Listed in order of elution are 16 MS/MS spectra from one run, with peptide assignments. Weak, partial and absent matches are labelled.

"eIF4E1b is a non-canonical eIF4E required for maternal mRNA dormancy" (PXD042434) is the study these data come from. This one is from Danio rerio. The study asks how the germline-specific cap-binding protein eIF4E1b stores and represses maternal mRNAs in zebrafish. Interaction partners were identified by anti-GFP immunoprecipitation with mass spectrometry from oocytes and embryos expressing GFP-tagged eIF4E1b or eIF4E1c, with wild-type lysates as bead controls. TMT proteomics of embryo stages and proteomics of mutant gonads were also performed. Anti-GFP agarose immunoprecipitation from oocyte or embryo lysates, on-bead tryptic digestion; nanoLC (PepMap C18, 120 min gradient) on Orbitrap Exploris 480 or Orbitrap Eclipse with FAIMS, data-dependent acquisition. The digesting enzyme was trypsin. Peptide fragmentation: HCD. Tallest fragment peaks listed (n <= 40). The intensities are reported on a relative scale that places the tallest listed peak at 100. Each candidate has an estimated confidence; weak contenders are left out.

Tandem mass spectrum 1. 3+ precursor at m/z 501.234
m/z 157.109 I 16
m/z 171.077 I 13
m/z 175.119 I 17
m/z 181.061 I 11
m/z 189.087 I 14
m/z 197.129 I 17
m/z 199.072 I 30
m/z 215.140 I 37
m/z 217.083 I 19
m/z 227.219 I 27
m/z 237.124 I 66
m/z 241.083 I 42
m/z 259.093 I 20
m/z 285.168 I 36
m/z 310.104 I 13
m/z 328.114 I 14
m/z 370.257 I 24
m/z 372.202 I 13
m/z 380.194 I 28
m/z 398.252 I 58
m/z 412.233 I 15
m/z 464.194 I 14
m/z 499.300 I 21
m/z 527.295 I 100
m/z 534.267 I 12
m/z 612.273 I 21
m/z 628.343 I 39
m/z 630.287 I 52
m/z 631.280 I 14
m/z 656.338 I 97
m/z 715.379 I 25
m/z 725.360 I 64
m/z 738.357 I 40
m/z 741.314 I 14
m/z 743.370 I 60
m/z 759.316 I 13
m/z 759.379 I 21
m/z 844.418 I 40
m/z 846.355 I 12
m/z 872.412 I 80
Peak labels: 527.295 b4, 656.338 b5, 872.412 b7, 725.360 b6-H2O, 743.370 b6, 398.252 b3, 630.287 y5, 241.083 EE-H2O internal, 844.418 a7, 628.343 a5, 285.168 b2, 199.072 ES(-18.01) internal, 715.379 a6, 370.257 a3, 612.273 y5-H2O, 499.300 a4, 259.093 EE internal, 217.083 ES internal, 175.119 y1, 157.109 y1-H2O, 741.314 y6-H2O, 328.114 EES(-18.01) internal, 189.087 ES-CO internal, 171.077 ES(-18.01)-CO internal, 372.202 y3, 310.104 EES(-18.01)-H2O internal, 846.355 y7, 181.061 ES(-18.01)-H2O internal
Leading candidate: RQLEESEEES(-18.01)QR
Estimated confidence: fair, 75%
Not ruled out: RQLEESEE(-18.01)ESQR - speculative, 5%; RQLEESEEE(-18.01)SQR - speculative, 5%

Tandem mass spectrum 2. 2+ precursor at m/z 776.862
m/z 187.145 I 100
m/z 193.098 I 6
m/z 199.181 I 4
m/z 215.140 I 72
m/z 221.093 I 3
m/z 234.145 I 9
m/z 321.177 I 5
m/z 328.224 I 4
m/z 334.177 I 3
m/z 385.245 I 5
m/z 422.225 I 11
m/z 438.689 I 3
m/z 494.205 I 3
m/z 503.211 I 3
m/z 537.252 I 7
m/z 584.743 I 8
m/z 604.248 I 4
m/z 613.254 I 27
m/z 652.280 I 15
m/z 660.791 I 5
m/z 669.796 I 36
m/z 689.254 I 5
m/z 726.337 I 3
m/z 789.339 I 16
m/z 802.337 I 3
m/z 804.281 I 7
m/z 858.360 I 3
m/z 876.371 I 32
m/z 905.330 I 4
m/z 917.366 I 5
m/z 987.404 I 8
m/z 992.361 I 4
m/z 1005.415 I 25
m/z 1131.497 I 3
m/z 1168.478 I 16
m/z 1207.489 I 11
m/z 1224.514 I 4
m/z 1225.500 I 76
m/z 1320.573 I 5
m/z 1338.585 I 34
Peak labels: 187.145 a2, 1225.500 y11, 215.140 b2, 669.796 y12²⁺, 1338.585 y12, 876.371 y8, 613.254 y11²⁺, 1005.415 y9, 789.339 y7, 1168.478 y10, 652.280 y6, 422.225 y4, 1207.489 y11-H2O, 234.145 y2, 987.404 y9-H2O, 584.743 y10²⁺, 537.252 y5, 193.098 GY-CO internal, 1320.573 y12-H2O, 660.791 y12-H2O²⁺, 385.245 b4, 321.177 y3, 328.224 b3, 604.248 y11-H2O²⁺, 858.360 y8-H2O, 726.337 y13²⁺, 221.093 GY internal, 1131.497 b10, 494.205 y9-H2O²⁺, 438.689 y8²⁺, 503.211 y9²⁺, 334.177 IGY internal
Leading candidate: TLIGYQ(+0.98)SHDDTSSK
Estimated confidence: firm, 99%

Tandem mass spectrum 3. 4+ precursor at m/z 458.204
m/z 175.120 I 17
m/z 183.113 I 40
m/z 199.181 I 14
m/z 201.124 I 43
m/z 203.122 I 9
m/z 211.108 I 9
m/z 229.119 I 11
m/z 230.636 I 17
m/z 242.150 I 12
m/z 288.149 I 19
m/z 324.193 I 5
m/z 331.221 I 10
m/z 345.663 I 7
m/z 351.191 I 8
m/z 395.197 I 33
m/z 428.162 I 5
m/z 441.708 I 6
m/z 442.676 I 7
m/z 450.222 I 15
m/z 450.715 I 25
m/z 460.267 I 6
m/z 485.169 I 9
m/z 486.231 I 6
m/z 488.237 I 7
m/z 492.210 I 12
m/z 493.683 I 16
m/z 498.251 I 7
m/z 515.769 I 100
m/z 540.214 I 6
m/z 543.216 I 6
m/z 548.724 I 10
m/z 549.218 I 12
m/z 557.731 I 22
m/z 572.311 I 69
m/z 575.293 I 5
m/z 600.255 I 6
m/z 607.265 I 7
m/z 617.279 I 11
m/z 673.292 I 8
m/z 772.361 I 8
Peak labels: 557.731 y9²⁺, 492.210 y8²⁺, 549.218 y9-NH3²⁺, 617.279 b5, 548.724 y9-H2O²⁺, 607.265 y10²⁺, 488.237 b4, 442.676 y7²⁺, 486.231 y4-NH3, 600.255 b5-NH3
Leading candidate: KTEEEVMVLDDQNNK plus a calcium ion in place of two protons (+37.947 Da), site not determined
Estimated confidence: tentative, 40%
Not ruled out: something else - tentative, 60%

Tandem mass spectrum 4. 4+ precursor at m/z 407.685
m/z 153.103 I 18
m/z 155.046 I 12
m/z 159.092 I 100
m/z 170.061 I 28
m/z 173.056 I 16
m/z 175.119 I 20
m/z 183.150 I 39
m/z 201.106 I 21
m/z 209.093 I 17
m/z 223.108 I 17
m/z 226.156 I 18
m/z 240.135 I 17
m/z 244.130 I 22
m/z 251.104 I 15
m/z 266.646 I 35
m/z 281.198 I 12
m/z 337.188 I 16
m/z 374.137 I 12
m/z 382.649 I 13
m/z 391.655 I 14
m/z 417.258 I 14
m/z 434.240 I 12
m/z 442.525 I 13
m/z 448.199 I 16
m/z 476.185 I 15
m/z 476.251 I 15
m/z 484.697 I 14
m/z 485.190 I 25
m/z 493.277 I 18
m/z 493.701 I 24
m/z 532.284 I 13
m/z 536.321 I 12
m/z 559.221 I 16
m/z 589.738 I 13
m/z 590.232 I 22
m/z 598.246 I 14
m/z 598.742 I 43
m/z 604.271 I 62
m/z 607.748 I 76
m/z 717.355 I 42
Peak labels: 159.092 immonium W, 607.748 y9²⁺, 598.742 y9-H2O²⁺, 266.646 y4²⁺, 485.190 y7-NH3²⁺, 493.701 y7²⁺, 244.130 y2-NH3, 226.156 KP internal, 493.277 b5-H2O, 448.199 y10³⁺, 173.056 b2, 559.221 y8²⁺, 391.655 y6-H2O²⁺, 484.697 y7-H2O²⁺, 417.258 y3, 532.284 y4, 155.046 b2-H2O
Leading candidate: DGIKPMWEDDRNK plus an aluminium ion in place of three protons (+23.958 Da), site not determined
Estimated confidence: good, 90%

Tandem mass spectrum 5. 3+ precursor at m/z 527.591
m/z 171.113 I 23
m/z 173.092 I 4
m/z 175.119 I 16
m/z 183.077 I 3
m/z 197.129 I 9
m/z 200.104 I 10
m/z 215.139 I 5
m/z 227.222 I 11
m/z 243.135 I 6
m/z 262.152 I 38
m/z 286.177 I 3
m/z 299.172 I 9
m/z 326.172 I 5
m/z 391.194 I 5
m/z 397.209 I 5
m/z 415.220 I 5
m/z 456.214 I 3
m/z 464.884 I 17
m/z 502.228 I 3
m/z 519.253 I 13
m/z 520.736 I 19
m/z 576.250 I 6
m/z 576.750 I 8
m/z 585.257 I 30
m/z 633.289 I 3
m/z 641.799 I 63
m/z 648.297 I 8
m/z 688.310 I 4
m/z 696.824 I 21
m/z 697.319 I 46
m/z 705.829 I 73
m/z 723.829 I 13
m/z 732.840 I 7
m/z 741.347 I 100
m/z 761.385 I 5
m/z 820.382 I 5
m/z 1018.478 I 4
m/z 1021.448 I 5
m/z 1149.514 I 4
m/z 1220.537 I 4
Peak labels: 741.347 y12²⁺, 705.829 y11²⁺, 641.799 y10²⁺, 697.319 y11-NH3²⁺, 262.152 y2, 585.257 y9²⁺, 171.113 b2, 696.824 y11-H2O²⁺, 520.736 y8²⁺, 175.119 y1, 519.253 y4, 200.104 AQ internal, 299.172 b3, 648.297 y5, 576.750 y9-NH3²⁺, 732.840 y12-NH3²⁺, 576.250 y9-H2O²⁺, 243.135 LE internal, 820.382 b7, 761.385 y6, 215.139 LE-CO internal, 391.194 y3, 633.289 y10-NH3²⁺, 502.228 y4-NH3
Leading candidate: VAQLEEQLEQESR with a sodium ion in place of a proton (+21.982 Da); the site is not settled
Estimated confidence: good, 90%

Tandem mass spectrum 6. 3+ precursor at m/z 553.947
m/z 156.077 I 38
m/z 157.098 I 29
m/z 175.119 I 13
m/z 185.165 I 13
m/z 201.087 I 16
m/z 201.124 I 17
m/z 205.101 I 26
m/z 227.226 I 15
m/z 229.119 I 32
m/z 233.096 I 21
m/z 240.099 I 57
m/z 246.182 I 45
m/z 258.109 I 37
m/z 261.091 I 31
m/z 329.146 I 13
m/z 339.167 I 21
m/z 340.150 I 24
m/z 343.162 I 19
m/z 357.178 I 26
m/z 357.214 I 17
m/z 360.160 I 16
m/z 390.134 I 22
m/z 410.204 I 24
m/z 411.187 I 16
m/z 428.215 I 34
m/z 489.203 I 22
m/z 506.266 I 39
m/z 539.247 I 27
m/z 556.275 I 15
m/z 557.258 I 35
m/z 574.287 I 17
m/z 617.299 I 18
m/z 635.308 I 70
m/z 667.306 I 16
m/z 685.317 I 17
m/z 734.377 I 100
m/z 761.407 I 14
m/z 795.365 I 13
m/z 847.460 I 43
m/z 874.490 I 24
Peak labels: 734.377 y6, 635.308 y5, 240.099 b2-H2O, 246.182 y2, 847.460 y7, 506.266 y4, 258.109 b2, 557.258 b5, 428.215 b4, 229.119 VE internal, 261.091 EM internal, 539.247 b5-H2O, 357.178 b3, 340.150 b3-NH3, 410.204 b4-H2O, 390.134 EME internal, 489.203 VEME internal, 233.096 EM-CO internal, 339.167 b3-H2O, 617.299 y5-H2O, 357.214 y3-H2O, 685.317 b6, 201.124 VE-CO internal, 667.306 b6-H2O, 411.187 b4-NH3, 201.087 AE internal, 360.160 VEM internal, 329.146 AEQ internal, 795.365 b7-H2O
Leading candidate: Q(+0.98)QVAEQQLVEMEVK
Estimated confidence: tentative, 50%
Not ruled out: QQ(+0.98)VAEQQLVEMEVK - tentative, 45%

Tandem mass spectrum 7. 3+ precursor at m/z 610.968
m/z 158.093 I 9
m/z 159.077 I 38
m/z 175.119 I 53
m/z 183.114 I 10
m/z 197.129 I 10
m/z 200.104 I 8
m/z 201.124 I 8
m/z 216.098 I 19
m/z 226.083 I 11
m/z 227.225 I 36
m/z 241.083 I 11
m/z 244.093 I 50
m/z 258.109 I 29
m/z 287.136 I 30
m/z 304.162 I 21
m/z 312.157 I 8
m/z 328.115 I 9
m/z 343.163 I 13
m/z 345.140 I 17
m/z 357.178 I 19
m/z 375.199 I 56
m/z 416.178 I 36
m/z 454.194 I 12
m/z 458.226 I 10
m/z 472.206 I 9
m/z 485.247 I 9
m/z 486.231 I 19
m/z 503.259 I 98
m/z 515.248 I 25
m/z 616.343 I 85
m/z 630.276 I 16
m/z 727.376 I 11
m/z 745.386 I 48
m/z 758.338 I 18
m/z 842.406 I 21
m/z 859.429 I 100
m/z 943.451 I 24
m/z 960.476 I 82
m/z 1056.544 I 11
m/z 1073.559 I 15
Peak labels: 859.429 y7, 503.259 y4, 616.343 y5, 960.476 y8, 375.199 y3, 175.119 y1, 244.093 DQ internal, 745.386 y6, 159.077 b2, 416.178 b4, 287.136 b3, 258.109 QQ(+0.98) internal, 515.248 b5, 943.451 y8-NH3, 842.406 y7-NH3, 304.162 y2, 486.231 y4-NH3, 216.098 TN internal, 357.178 QQ(+0.98)V internal, 758.338 b7, 345.140 TNE internal, 630.276 b6, 1073.559 y9, 343.163 VDQ internal, 1056.544 y9-NH3, 727.376 y6-H2O, 458.226 DQLT internal, 472.206 QQ(+0.98)VD internal, 485.247 y4-H2O, 158.093 y1-NH3, 200.104 AQ internal
Leading candidate: SAQQ(+0.98)VDQLTNELQAER
Estimated confidence: good, 85%
Not ruled out: SAQ(+0.98)QVDQLTNELQAER - speculative, 15%

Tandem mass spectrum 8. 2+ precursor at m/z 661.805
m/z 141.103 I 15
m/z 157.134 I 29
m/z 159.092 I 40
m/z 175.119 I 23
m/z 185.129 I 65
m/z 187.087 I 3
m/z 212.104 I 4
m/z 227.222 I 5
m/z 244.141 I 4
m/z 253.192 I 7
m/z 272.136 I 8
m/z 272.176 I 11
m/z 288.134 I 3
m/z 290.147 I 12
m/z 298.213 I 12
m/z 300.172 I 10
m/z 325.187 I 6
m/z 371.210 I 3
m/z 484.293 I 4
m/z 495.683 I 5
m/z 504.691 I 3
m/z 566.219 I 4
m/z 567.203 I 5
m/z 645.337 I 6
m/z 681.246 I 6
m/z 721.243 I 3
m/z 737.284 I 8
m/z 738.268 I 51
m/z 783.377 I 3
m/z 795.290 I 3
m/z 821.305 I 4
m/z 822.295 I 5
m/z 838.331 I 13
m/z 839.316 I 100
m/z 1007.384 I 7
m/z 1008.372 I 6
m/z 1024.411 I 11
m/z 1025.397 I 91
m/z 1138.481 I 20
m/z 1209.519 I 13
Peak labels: 839.316 y7, 1025.397 y8, 185.129 b2, 738.268 y6, 159.092 immonium W, 157.134 a2, 175.119 y1, 1138.481 y9, 1209.519 y10, 290.147 y2, 298.213 b3, 272.176 IW-CO internal, 300.172 IW internal, 272.136 y2-H2O, 1007.384 y8-H2O, 681.246 y5, 1008.372 y8-NH3, 567.203 y4, 822.295 y7-NH3, 821.305 y7-H2O, 484.293 b4, 288.134 WT internal, 504.691 y8-NH3²⁺, 371.210 AIW internal, 721.243 y6-NH3
Leading candidate: IAIWTGNC[+45.9877]QN[+0.9840]R
Estimated confidence: fair, 75%
Not ruled out: IAIWTGNC[+45.9877]Q[+0.9840]NR - speculative, 10%; IAIWTGN[+0.9840]C[+45.9877]QNR - speculative, 5%

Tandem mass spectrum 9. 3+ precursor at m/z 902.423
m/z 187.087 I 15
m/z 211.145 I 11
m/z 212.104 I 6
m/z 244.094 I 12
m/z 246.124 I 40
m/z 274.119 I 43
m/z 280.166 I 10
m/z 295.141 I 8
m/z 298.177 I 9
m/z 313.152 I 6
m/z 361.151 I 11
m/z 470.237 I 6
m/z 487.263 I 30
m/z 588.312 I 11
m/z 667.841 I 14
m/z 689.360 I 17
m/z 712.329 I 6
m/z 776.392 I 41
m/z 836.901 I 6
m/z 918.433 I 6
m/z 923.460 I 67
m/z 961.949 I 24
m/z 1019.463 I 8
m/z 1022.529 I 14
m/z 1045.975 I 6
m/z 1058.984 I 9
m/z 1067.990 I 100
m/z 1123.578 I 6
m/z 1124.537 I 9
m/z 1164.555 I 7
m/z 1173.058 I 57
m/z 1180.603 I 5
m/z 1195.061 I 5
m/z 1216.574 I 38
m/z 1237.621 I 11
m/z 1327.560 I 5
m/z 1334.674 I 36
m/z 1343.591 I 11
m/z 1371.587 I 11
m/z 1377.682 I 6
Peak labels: no assignments
Leading candidate: no confident match

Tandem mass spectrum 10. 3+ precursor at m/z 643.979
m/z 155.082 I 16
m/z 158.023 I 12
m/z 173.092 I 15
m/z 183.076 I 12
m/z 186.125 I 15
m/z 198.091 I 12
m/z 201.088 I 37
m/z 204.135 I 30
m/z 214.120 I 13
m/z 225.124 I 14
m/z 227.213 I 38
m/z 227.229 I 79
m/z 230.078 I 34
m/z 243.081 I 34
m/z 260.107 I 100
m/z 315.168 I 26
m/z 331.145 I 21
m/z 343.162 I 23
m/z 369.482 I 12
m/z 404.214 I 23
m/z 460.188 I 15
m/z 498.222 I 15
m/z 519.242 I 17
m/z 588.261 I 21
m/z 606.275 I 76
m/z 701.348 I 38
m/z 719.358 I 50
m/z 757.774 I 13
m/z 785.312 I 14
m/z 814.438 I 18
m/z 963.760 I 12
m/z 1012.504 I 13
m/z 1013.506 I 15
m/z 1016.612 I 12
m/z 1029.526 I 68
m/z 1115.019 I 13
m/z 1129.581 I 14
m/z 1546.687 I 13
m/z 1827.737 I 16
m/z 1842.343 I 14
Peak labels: no assignments
Leading candidate: not identified

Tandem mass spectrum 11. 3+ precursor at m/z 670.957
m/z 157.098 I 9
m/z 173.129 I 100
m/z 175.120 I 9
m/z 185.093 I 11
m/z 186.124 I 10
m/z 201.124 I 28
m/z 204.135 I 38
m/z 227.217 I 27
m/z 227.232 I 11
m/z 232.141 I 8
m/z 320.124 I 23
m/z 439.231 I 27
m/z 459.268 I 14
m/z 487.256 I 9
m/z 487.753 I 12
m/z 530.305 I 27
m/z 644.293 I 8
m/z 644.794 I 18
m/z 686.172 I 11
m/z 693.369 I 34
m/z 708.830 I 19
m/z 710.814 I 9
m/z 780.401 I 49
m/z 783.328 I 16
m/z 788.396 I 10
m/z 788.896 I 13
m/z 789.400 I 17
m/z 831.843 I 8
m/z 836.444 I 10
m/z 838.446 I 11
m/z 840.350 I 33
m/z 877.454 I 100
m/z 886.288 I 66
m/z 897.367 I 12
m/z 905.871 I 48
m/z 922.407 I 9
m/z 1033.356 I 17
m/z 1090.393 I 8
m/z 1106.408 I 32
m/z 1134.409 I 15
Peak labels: 877.454 y8, 173.129 a2, 886.288 b8, 780.401 y7, 905.871 y16²⁺, 693.369 y6, 840.350 y15²⁺, 1106.408 a10, 201.124 b2, 530.305 y5, 439.231 y8²⁺, 708.830 y13²⁺, 1033.356 b9, 783.328 y14²⁺, 1134.409 b10, 459.268 y4, 185.093 PS internal, 175.120 y1, 157.098 PS-CO internal, 831.843 y15-NH3²⁺, 232.141 y2
Leading candidate: SLMNC(+45.99)GPDFTPSYANLGR plus a sodium ion in place of a proton (+21.982 Da), site not determined
Estimated confidence: tentative, 40%
Not ruled out: something else - tentative, 60%

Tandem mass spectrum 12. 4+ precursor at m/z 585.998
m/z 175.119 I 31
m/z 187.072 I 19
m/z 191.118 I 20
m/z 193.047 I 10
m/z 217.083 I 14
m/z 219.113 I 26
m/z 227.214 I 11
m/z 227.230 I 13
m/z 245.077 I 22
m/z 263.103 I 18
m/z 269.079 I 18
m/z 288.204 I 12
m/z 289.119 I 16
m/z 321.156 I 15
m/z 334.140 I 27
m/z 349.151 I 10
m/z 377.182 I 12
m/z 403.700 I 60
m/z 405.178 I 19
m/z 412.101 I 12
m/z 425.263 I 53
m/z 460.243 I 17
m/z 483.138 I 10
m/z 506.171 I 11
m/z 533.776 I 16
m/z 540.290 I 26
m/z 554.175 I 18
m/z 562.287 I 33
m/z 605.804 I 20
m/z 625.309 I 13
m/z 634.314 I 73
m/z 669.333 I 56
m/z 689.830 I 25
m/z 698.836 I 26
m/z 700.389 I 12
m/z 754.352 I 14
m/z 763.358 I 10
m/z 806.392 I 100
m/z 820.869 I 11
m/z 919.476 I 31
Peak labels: 806.392 y6, 634.314 y11²⁺, 403.700 y6²⁺, 669.333 y5, 425.263 y3, 562.287 y9²⁺, 175.119 y1, 919.476 y7, 334.140 b3, 219.113 AF internal, 540.290 y4, 698.836 y12²⁺, 689.830 y12-H2O²⁺, 245.077 DE internal, 191.118 AF-CO internal, 605.804 y10²⁺, 405.178 b4, 187.072 b2, 263.103 FD internal, 554.175 b5, 460.243 y7²⁺, 533.776 y8²⁺, 754.352 y13-H2O²⁺, 217.083 DE-CO internal, 625.309 y11-H2O²⁺, 377.182 a4, 412.101 C[+45.9877]FD internal, 288.204 y2, 820.869 y14²⁺, 349.151 GSGF internal, 763.358 y13²⁺, 483.138 AC[+45.9877]FD internal
Leading candidate: N[+0.9840]AFAC[+45.9877]FDEEGSGFIHEDHLR
Estimated confidence: good, 90%

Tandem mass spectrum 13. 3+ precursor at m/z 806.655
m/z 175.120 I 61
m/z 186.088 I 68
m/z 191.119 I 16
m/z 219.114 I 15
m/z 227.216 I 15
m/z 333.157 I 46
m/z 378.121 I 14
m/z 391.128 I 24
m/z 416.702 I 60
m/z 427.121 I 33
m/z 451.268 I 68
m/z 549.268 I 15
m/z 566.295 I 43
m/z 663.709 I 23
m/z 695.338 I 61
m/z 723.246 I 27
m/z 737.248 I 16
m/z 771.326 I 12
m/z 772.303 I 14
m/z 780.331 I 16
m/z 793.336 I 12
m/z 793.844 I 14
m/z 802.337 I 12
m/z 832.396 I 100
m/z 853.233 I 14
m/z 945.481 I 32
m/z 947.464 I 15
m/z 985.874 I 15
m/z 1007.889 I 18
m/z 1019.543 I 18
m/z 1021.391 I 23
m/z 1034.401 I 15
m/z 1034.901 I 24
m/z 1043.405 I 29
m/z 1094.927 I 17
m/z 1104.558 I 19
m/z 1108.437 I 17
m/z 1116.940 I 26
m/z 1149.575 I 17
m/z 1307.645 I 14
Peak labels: 832.396 y6, 186.088 b2, 451.268 y3, 695.338 y5, 175.120 y1, 416.702 y6²⁺, 333.157 b3, 566.295 y4, 945.481 y7, 1043.405 y17²⁺, 1116.940 y18²⁺, 1034.901 y17-NH3²⁺, 1007.889 y16²⁺, 1108.437 y18-NH3²⁺, 1149.575 y9, 191.119 AF-CO internal, 549.268 y4-NH3, 219.114 AF internal, 1034.401 y17-H2O²⁺, 1307.645 y11, 853.233 b7
Leading candidate: NAFAC(+45.99)FDEEGTGFIHEDYLR with a calcium ion in place of two protons (+37.947 Da) (unlocalised)
Estimated confidence: tentative, 40%
Not ruled out: something else - tentative, 60%

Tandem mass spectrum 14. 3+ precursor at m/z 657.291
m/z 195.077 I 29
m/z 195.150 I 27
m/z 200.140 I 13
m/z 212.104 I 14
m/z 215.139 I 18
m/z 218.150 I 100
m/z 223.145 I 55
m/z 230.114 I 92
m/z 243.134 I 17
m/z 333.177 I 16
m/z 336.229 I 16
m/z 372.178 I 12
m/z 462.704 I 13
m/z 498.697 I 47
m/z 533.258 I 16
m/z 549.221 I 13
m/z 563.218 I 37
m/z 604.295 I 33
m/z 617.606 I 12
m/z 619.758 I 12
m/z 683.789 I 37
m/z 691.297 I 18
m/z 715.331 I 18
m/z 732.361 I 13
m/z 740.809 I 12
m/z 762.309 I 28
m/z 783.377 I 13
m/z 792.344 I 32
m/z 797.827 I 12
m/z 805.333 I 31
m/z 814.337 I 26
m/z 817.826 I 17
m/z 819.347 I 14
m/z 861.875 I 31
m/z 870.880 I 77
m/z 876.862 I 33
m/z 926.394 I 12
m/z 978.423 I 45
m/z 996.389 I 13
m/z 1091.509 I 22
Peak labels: 218.150 y2, 230.114 b2, 870.880 y15²⁺, 604.295 y6, 805.333 y14-H2O²⁺, 861.875 y15-H2O²⁺, 814.337 y14²⁺, 215.139 LE-CO internal, 715.331 y7-NH3, 243.134 LE internal, 533.258 y5, 333.177 y3, 212.104 b2-H2O, 996.389 b8, 200.140 y2-H2O, 732.361 y7, 740.809 y13-H2O²⁺, 926.394 y16-NH3²⁺, 372.178 LEE internal
Leading candidate: TQLEELEDELQAAEDAK and a calcium ion in place of two protons (+37.947 Da), position not fixed by the fragments
Estimated confidence: good, 90%

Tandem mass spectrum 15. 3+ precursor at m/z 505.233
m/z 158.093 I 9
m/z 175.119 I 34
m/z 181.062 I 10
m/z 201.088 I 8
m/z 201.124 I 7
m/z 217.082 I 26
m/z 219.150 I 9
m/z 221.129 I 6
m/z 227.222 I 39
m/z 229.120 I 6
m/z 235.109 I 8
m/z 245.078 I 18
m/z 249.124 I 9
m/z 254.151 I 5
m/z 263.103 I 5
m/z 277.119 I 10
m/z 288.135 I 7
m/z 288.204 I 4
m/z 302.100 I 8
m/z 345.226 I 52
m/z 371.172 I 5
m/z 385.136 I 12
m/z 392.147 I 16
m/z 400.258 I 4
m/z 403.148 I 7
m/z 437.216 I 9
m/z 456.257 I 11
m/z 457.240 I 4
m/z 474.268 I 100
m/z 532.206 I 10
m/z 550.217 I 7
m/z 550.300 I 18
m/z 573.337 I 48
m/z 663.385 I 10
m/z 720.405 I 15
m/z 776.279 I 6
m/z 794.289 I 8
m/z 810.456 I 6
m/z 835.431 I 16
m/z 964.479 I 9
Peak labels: 474.268 y4, 345.226 y3, 573.337 y5, 175.119 y1, 217.082 a2, 245.078 b2, 835.431 y7, 392.147 FED internal, 720.405 y6, 385.136 b4-H2O, 456.257 y4-H2O, 277.119 FE internal, 532.206 b5-H2O, 158.093 y1-NH3, 964.479 y8, 249.124 TF internal, 302.100 b3, 235.109 DF-CO internal, 794.289 b7, 550.217 b5, 201.124 VE-CO internal, 403.148 b4, 221.129 TF-CO internal, 229.120 VE internal, 776.279 b7-H2O, 263.103 DF internal, 457.240 y4-NH3, 288.204 y2
Leading candidate: DQ(+0.98)GTFEDFVEGLR
Estimated confidence: good, 95%

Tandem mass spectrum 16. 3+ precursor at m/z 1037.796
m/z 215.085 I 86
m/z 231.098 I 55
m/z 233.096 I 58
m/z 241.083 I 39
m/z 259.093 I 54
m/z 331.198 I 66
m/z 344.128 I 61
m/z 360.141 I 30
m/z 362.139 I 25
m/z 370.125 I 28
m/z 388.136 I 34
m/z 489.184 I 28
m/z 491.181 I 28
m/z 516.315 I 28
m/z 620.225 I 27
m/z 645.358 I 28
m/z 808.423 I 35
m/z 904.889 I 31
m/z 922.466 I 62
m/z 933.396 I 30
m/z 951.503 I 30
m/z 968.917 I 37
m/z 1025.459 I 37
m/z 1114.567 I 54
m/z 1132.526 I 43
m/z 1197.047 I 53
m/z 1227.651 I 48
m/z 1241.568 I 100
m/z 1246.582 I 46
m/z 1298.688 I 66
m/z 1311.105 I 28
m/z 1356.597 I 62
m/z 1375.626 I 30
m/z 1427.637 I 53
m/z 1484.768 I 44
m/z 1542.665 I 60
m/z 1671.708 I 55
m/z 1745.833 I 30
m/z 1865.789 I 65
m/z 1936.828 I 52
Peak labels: 1241.568 y10, 215.085 b2-H2O, 1865.789 y16, 922.466 y7, 1356.597 y11, 344.128 b3-H2O, 1542.665 y13, 233.096 b2, 231.098 TE internal, 1671.708 y14, 259.093 EE internal, 1197.047 y21²⁺, 1427.637 y12, 1936.828 y17, 1246.582 b11, 1132.526 y20²⁺, 241.083 EE-H2O internal, 1025.459 y18²⁺, 968.917 y17²⁺, 808.423 y6, 388.136 EEE internal, 904.889 y15²⁺, 360.141 TEE internal, 1375.626 y24²⁺, 933.396 y16²⁺, 491.181 b4, 1311.105 y23²⁺, 645.358 y5, 489.184 TEEE internal, 516.315 y4, 370.125 EEE-H2O internal, 620.225 b5, 362.139 b3
Leading candidate: MTEEEVETLLAGHEDAN[+0.9840]GC[+45.9877]INYEELVR
Estimated confidence: good, 90%